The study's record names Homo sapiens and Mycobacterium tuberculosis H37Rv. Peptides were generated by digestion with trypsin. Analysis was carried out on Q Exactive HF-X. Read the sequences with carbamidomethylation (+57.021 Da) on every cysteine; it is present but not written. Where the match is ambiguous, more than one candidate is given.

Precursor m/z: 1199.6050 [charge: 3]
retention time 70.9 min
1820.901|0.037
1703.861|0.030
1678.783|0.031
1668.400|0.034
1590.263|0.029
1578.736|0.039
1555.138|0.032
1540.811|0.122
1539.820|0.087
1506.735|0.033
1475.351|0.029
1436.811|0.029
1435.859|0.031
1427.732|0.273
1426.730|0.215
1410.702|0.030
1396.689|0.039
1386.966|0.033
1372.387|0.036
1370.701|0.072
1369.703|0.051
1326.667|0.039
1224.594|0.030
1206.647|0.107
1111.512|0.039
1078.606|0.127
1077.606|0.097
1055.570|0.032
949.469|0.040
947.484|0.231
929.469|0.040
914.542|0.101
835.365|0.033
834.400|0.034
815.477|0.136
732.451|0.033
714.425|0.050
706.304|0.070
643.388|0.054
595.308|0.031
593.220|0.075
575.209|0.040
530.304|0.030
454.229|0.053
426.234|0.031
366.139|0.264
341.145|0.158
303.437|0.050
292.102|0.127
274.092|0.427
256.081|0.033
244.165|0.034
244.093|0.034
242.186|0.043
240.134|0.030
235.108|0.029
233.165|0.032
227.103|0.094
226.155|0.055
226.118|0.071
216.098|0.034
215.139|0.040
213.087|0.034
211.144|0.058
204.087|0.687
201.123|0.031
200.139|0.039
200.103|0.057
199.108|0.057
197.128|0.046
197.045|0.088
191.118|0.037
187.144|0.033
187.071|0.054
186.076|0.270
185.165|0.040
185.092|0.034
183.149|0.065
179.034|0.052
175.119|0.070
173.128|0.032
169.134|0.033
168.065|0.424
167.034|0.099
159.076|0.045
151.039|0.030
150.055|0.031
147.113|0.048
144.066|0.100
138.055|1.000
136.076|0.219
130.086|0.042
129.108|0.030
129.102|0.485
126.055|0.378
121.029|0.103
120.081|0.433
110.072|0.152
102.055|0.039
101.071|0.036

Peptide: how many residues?
31 amino acid residues.

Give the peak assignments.
175.12: y(1), 530.30: y(4), 643.39: y(5), 714.43: y(6), 815.48: y(7), 914.54: y(8), 1077.61: y(9), 1206.65: y(10), 1369.70: y(11), 1426.73: y(12), 1539.82: y(13), 593.22: b(6), 706.30: b(7), 834.40: b(8), 947.48: b(9), 595.31: y(10)-NH3++, 575.21: b(6)-H2O, 929.47: b(9)-H2O, 244.09: int ADG, 101.07: Q immonium, 102.06: E immonium, 120.08: F immonium, 136.08: Y immonium, 1078.61: y(9) 13C, 1370.70: y(11) 13C, 1427.73: y(12) 13C, 1540.81: y(13) 13C

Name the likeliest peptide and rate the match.
DSADGFLKIPSKMDFELYLGYEYVTALQNLR (98%)